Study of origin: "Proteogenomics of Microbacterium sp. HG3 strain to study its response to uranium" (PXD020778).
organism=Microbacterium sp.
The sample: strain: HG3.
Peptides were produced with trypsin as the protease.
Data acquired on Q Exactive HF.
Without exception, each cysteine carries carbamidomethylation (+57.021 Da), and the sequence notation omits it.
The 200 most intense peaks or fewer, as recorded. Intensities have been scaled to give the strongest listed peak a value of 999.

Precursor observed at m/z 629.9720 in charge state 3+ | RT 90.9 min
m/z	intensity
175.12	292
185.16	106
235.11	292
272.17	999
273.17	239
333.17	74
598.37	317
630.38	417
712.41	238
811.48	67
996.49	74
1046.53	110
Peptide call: WIEWGGCGMVNPNVLR (0.90)
Mods: only the fixed ones | Formula: C84H126N24O22S2 | Calculated monoisotopic mass: 1886.8920 Da | Intensity explained: 67% | Cleavages seen: 4 of 15 | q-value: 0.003 | Observed mass: 1886.894 Da | Order not fixed by the main ion series: W1-M9, P12-L15
Fragment matches:
- 175.12: y1
- 598.37: y5
- 712.41: y6
- 811.48: y7
- 272.17: a2
- 273.17: a2 13C